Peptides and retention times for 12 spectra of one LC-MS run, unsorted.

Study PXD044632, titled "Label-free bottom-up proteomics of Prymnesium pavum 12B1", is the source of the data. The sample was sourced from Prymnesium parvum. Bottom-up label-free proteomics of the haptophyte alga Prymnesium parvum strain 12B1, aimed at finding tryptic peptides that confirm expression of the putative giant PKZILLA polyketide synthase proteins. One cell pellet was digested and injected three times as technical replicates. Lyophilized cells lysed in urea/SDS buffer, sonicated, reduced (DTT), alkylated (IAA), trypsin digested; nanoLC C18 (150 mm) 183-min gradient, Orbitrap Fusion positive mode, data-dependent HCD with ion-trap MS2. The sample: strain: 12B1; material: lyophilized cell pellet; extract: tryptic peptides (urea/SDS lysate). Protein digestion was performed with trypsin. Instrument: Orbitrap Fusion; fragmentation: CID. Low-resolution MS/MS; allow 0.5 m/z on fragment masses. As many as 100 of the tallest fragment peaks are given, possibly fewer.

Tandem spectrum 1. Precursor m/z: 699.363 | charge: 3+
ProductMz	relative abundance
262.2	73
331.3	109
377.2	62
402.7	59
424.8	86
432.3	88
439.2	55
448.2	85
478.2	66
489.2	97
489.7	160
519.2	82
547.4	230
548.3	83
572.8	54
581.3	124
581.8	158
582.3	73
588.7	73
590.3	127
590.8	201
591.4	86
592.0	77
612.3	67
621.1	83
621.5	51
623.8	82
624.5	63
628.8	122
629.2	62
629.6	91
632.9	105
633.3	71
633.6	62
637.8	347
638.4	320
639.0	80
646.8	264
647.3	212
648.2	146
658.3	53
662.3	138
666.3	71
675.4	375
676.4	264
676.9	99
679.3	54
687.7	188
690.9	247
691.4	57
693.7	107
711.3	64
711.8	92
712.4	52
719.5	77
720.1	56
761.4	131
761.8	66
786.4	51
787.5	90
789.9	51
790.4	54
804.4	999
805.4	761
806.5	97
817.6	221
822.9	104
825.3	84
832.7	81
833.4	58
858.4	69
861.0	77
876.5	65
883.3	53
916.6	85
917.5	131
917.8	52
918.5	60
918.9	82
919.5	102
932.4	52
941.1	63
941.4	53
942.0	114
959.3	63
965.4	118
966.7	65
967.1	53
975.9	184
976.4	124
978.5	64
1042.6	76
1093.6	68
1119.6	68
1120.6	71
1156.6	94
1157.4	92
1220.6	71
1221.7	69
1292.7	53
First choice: LTVSHQPLTDSIEQDTALK
Probability correct: 0.99
Also possible: none found
Marked peaks: y3 = 331.3, y4 = 432.3, y5 = 547.4, y6 = 675.4, y7 = 804.4, y8 = 917.5, y10 = 1119.6, y11 = 1220.6, y17++ = 942.0, b6 = 666.3, b8 = 876.5, b9++ = 489.7, b11++ = 590.8, b12 = 1292.7, b12++ = 646.8, b13++ = 711.8, b17++ = 918.9, b18++ = 975.9, y7-H2O = 786.4, y7-NH3 = 787.5, b12-H2O++ = 637.8, precursor-H2O+++ = 693.7, y5 M+1 = 548.3
tR = 78.9 min

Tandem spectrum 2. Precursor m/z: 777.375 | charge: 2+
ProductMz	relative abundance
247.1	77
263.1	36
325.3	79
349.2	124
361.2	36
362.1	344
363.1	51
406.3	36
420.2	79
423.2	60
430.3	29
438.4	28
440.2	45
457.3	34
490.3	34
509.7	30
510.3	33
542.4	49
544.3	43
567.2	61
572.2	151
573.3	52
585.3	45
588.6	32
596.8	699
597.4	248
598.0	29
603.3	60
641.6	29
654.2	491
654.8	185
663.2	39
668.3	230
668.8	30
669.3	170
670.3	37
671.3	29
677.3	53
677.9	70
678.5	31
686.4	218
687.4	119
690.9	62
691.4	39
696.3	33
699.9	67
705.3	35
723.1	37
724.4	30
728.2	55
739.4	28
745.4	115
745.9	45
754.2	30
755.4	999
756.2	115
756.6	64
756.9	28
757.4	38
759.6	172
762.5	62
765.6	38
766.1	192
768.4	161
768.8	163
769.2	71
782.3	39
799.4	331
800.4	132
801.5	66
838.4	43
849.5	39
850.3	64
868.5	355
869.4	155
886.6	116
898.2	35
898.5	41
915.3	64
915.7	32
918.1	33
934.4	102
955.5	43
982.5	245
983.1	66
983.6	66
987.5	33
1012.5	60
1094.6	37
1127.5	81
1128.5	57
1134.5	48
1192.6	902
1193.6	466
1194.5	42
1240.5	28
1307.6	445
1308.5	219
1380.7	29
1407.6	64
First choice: VFDPLNLSTM[Oxidation]ASDK
Probability correct: 0.99
Also possible: none found
Marked peaks: y3 = 349.2, y4 = 420.2, y5 = 567.2, y7 = 755.4, y8 = 868.5, y9 = 982.5, y11 = 1192.6, y11++ = 596.8, y12 = 1307.6, y12++ = 654.2, b2 = 247.1, b3 = 362.1, b5 = 572.2, b6 = 686.4, b7 = 799.4, b8 = 886.6, b9 = 987.5, b10 = 1134.5, b13 = 1407.6, y8-H2O = 850.3, b7-NH3 = 782.3, a5 = 544.3, y6 or b6-H2O = 668.3, precursor-H2O++ = 768.4, b3 M+1 = 363.1, b5 M+1 = 573.3, b6 M+1 = 687.4, y7 M+1 = 756.2, b7 M+1 = 800.4, y11 M+1 = 1193.6, y12 M+1 = 1308.5
tR = 101.9 min

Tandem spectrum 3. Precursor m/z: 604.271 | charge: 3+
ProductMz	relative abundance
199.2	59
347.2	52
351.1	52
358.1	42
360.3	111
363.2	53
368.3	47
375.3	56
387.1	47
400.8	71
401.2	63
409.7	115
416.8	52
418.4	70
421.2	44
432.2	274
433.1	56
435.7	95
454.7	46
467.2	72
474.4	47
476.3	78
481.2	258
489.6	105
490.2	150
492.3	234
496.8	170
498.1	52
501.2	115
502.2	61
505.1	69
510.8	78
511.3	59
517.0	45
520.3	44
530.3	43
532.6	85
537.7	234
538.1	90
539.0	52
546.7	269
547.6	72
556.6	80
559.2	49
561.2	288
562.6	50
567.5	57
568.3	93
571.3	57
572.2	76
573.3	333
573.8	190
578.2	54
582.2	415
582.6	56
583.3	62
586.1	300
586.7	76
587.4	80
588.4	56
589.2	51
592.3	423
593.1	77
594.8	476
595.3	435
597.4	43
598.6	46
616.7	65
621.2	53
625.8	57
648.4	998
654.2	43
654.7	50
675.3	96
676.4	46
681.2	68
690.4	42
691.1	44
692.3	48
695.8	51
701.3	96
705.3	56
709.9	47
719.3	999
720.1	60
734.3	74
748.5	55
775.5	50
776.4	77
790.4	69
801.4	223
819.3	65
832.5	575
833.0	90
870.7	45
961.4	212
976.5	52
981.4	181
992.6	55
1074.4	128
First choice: EYQHNFC[Carbamidomethyl]LASEGVEK
Probability correct: 0.99
Also possible: none found
Marked peaks: y3 = 375.3, y4 = 432.2, y5 = 561.2, y6 = 648.4, y7 = 719.3, y7++ = 360.3, y8 = 832.5, y8++ = 416.8, y9++ = 496.8, y12++ = 695.8, b3 = 421.2, b6 = 819.3, b7++ = 490.2, b8++ = 546.7, b9++ = 582.2, b14++ = 833.0, y7-H2O = 701.3, b5-H2O = 654.2, b6-H2O = 801.4, b7-H2O = 961.4, b7-H2O++ = 481.2, b8-H2O++ = 537.7, b9-H2O++ = 573.3, y4 M+1 = 433.1
tR = 59.4 min

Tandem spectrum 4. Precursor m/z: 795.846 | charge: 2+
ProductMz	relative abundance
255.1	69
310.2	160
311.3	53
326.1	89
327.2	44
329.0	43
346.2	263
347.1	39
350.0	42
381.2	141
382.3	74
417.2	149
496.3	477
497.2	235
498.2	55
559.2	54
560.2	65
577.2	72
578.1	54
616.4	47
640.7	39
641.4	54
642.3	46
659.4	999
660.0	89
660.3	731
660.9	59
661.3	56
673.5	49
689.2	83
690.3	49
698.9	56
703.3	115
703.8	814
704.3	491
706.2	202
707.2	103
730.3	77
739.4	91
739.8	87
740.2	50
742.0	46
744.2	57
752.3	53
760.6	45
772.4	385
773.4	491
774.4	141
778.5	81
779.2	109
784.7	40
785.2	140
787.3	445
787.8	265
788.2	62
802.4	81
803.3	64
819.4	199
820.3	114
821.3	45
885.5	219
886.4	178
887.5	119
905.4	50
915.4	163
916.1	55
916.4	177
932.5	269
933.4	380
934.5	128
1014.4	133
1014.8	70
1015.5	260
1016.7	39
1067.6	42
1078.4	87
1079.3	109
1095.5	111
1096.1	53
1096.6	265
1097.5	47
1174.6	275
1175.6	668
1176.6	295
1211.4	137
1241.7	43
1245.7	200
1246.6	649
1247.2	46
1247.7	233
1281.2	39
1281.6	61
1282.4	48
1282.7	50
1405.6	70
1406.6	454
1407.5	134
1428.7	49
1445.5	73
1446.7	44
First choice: NAC[Carbamidomethyl]AC[Carbamidomethyl]ELIYDAYK
Probability correct: 0.99
Also possible: none found
Marked peaks: y2 = 310.2, y3 = 381.2, y4 = 496.3, y5 = 659.4, y6 = 772.4, y7 = 885.5, y9 = 1174.6, y10 = 1245.7, y11 = 1405.6, y11++ = 703.8, b3 = 346.2, b4 = 417.2, b5 = 577.2, b6 = 706.2, b7 = 819.4, b8 = 932.5, b9 = 1095.5, b11 = 1281.6, y5-H2O = 641.4, b5-H2O = 559.2, b5-NH3 = 560.2, b6-NH3 = 689.2, b7-NH3 = 802.4, b8-NH3 = 915.4, b9-NH3 = 1078.4, a9 = 1067.6, precursor-H2O++ = 787.3, b6 M+1 = 707.2, b7 M+1 = 820.3
tR = 84.8 min

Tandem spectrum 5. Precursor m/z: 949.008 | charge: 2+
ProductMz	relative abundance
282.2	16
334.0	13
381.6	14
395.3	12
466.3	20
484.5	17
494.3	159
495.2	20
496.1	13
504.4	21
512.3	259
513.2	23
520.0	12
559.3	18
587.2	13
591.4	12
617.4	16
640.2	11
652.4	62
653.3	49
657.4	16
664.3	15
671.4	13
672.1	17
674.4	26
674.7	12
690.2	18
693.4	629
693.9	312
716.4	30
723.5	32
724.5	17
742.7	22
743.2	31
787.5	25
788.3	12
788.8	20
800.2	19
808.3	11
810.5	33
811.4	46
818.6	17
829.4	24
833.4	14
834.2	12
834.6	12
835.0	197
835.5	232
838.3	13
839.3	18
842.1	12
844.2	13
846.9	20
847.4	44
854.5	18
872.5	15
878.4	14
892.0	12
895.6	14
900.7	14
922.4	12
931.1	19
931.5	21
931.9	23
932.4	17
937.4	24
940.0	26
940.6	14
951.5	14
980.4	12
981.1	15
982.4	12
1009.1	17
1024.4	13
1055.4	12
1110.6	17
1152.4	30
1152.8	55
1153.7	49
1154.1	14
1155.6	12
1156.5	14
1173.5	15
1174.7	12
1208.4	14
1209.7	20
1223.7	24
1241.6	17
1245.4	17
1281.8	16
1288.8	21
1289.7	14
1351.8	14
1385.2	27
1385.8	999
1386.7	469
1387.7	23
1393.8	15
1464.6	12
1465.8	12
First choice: LDPSVPPQLYLGLAGSGGR
Probability correct: 0.99
Also possible: none found
Marked peaks: y6 = 504.4, y8 = 674.4, y9 = 787.5, y13 = 1288.8, y14 = 1385.8, y14++ = 693.4, y15++ = 743.2, y17++ = 835.0, b5 = 512.3, b11 = 1223.7, b5-H2O = 494.3, precursor-H2O++ = 940.0, b5-H2O M+1 = 495.2, b5 M+1 = 513.2, y9 M+1 = 788.3, y13 M+1 = 1289.7, y14 M+1 = 1386.7
tR = 104.2 min

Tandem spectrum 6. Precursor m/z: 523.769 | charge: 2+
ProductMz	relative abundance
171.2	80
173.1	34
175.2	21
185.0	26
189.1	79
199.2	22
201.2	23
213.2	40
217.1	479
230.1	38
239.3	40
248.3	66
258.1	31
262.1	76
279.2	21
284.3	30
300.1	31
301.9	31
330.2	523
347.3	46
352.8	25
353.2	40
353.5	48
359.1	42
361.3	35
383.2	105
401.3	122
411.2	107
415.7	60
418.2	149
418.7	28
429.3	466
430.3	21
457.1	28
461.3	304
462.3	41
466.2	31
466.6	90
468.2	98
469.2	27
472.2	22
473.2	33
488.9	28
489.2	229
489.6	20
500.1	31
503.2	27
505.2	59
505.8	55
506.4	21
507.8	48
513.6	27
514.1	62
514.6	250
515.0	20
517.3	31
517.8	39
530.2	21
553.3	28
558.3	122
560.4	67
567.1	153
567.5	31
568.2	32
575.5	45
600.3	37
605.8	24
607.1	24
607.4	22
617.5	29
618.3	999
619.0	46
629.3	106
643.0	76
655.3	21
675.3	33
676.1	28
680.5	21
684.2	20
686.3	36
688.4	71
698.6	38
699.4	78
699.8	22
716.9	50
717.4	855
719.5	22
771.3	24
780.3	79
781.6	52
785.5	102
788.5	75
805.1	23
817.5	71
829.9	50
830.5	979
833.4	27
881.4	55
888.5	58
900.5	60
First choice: TDLVEAGVDK
Probability correct: 0.99
Also possible: none found
Marked peaks: y2 = 262.1, y3 = 361.3, y4 = 418.2, y5 = 489.2, y6 = 618.3, y7 = 717.4, y8 = 830.5, b2 = 217.1, b3 = 330.2, b4 = 429.3, b5 = 558.3, b6 = 629.3, b7 = 686.3, b8 = 785.5, b9 = 900.5, y6-H2O = 600.3, y7-H2O = 699.4, b2-H2O = 199.2, b4-H2O = 411.2, a2 = 189.1, a4 or y4-NH3 = 401.3, precursor-H2O++ = 514.6, b4 M+1 = 430.3
tR = 43.4 min

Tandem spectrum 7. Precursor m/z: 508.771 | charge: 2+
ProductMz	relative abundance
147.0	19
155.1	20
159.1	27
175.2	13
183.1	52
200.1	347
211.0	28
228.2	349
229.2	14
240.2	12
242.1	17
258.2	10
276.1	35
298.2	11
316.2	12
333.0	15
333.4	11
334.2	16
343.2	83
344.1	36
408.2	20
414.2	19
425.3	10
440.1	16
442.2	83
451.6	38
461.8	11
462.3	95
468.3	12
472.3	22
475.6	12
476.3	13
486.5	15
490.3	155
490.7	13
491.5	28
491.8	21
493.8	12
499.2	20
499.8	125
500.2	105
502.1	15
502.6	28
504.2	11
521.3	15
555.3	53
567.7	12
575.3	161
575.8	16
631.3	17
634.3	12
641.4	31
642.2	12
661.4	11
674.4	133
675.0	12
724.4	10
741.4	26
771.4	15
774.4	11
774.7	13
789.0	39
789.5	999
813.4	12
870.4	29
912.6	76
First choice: NLDVLWEK
Probability correct: 0.99
Also possible: none found
Marked peaks: y2 = 276.1, y3 = 462.3, y4 = 575.3, y5 = 674.4, y6 = 789.5, b2 = 228.2, b3 = 343.2, b4 = 442.2, b5 = 555.3, b6 = 741.4, b7 = 870.4, b2-NH3 = 211.0, a2 = 200.1, precursor-H2O++ = 499.8, immonium W = 159.1
tR = 85.3 min

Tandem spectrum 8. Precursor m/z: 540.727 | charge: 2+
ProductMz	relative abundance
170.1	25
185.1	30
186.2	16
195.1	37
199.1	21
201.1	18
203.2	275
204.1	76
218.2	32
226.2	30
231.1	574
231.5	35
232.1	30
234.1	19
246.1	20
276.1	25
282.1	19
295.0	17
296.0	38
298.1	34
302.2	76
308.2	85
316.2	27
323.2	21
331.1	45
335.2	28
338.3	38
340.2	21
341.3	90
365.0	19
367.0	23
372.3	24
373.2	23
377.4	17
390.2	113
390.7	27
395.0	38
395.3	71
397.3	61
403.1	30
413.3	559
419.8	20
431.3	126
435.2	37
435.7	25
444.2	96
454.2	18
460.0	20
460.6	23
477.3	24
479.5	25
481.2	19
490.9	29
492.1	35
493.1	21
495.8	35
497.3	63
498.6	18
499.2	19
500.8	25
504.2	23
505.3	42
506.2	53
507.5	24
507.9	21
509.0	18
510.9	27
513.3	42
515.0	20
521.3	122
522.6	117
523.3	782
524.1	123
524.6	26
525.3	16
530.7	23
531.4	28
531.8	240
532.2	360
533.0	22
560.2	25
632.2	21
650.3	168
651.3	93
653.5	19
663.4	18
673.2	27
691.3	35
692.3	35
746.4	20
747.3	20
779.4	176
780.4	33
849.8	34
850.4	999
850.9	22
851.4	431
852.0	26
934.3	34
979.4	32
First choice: TEAEEMNEK
Probability correct: 0.99
Also possible: none found
Marked peaks: y2 = 276.1, y3 = 390.2, y4 = 521.3, y5 = 650.3, y6 = 779.4, y7 = 850.4, y8 = 979.4, b2 = 231.1, b3 = 302.2, b4 = 431.3, b5 = 560.2, b6 = 691.3, b8 = 934.3, y4-NH3 = 504.2, b6-H2O = 673.2, a2 = 203.2, precursor-H2O++ = 531.8, y5 M+1 = 651.3, y6 M+1 = 780.4
tR = 13.5 min

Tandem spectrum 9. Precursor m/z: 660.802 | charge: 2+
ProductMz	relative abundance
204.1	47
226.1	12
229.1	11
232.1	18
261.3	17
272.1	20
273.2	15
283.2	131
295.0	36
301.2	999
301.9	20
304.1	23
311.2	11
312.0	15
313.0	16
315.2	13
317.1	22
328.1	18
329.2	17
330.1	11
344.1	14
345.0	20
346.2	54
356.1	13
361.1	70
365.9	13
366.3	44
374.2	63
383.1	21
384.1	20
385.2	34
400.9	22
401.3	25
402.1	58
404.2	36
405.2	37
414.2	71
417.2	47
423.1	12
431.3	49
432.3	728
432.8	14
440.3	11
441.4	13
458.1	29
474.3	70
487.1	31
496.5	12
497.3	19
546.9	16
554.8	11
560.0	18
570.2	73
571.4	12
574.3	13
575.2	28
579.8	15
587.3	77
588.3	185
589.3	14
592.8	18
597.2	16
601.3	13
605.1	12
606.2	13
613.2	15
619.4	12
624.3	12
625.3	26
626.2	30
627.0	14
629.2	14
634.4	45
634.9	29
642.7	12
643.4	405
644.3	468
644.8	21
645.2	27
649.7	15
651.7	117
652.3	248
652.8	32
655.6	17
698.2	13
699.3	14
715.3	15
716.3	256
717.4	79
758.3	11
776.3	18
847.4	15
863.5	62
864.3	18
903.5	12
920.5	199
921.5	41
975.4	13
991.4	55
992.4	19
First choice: GNGTAGFGANGANGR
Probability correct: 0.99
Also possible: none found
Marked peaks: y3 = 346.2, y4 = 417.2, y5 = 474.3, y6 = 588.3, y8 = 716.3, y9 = 863.5, y9++ = 432.3, y10 = 920.5, y11 = 991.4, b5 = 401.3, b6 = 458.1, y6-H2O = 570.2, b5-H2O = 383.1, b7-H2O = 587.3, b8-H2O = 644.3, precursor-H2O++ = 651.7, y6-H2O M+1 = 571.4, y6 M+1 = 589.3, y8 M+1 = 717.4, y10 M+1 = 921.5, y11 M+1 = 992.4
tR = 26.5 min

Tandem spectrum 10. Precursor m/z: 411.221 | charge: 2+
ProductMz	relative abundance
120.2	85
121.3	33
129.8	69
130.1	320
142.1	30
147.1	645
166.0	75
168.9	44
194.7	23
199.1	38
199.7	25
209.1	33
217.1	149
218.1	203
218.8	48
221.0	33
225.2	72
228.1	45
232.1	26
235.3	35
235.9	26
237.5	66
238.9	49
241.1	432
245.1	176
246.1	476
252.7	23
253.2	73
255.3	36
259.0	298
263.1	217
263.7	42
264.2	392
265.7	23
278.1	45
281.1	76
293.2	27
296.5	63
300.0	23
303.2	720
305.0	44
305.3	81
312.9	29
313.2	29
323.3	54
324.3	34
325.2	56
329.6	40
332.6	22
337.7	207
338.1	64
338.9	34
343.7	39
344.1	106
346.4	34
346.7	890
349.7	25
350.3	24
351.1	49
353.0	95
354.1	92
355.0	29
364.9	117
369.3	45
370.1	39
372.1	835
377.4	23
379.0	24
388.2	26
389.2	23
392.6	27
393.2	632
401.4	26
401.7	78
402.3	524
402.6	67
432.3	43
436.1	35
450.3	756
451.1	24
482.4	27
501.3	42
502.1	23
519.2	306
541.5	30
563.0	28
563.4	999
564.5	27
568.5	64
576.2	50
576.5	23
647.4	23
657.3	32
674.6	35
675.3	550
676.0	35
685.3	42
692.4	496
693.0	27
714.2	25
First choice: [Acetyl]-SELFGVK
Probability correct: 0.99
Also possible: none found
Marked peaks: y1 = 147.1, y2 = 246.1, y3 = 303.2, y4 = 450.3, y5 = 563.4, y6 = 692.4, y6++ = 346.7, b1 = 130.1, b2 = 259.0, b3 = 372.1, b4 = 519.2, b5 = 576.2, b6 = 675.3, y2-H2O = 228.1, y6-H2O++ = 337.7, b2-H2O = 241.1, b4-H2O = 501.3, b6-H2O = 657.3, a3 = 344.1, precursor-H2O++ = 402.3, immonium F = 120.2, y5 M+1 = 564.5
tR = 91.2 min

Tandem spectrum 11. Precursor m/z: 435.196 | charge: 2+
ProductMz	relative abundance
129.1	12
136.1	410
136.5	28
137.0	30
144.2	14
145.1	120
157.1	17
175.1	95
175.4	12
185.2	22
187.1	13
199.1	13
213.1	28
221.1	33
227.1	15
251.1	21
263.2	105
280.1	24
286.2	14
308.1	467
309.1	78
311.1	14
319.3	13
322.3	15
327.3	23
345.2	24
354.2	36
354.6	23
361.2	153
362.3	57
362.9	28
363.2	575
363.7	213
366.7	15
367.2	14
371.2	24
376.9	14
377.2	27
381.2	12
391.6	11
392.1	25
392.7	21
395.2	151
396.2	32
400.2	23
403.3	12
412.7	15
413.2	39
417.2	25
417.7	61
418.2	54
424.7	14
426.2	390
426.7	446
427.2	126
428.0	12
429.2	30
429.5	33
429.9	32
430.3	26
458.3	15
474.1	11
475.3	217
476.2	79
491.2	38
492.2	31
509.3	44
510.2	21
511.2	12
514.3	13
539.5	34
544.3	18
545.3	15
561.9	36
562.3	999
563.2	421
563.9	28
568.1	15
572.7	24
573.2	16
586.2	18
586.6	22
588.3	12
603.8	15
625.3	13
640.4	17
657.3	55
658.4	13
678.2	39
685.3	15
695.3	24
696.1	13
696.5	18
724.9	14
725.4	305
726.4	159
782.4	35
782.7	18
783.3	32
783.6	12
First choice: SGYSNWR
Probability correct: 0.99
Also possible: none found
Marked peaks: y1 = 175.1, y2 = 361.2, y3 = 475.3, y4 = 562.3, y5 = 725.4, y5++ = 363.2, y6 = 782.4, b2 = 145.1, b3 = 308.1, b4 = 395.2, b5 = 509.3, b6 = 695.3, b4-H2O = 377.2, b5-H2O = 491.2, b6-NH3 = 678.2, a3 = 280.1, precursor-H2O++ = 426.2, immonium Y = 136.1, b4 M+1 = 396.2, y3 M+1 = 476.2, y4 M+1 = 563.2, y5 M+1 = 726.4
tR = 37.3 min

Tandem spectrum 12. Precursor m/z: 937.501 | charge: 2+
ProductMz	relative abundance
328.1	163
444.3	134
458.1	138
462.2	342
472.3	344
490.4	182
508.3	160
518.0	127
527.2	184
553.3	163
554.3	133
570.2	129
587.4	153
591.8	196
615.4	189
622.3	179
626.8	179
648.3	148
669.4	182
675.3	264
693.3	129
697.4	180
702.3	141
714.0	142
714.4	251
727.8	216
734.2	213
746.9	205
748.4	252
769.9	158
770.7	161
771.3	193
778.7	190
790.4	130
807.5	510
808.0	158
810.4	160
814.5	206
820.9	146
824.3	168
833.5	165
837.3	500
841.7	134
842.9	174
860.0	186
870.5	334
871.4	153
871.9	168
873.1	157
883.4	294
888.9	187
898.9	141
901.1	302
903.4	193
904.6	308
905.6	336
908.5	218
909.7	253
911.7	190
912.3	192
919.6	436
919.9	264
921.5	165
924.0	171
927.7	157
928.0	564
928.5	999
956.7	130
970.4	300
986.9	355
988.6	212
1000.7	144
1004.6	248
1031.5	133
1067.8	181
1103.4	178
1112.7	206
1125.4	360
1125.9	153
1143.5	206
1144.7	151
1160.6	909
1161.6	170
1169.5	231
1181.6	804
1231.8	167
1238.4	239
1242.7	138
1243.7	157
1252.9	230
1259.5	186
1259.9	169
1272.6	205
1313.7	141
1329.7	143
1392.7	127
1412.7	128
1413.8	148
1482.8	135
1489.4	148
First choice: GAMVQQVGVVDTAGVTLTK
Probability correct: 0.99
Also possible: none found
Marked peaks: y4 = 462.2, y8 = 790.4, y9 = 905.6, y10 = 1004.6, y12 = 1160.6, y13 = 1259.9, y16++ = 808.0, b6 = 615.4, b7 = 714.4, b8 = 771.3, b9 = 870.5, b14 = 1313.7, b15 = 1412.7, b7-NH3 = 697.4, y4-H2O or y9-H2O++ = 444.3, precursor-H2O++ = 928.5, b9 M+1 = 871.4, y12 M+1 = 1161.6
tR = 84.3 min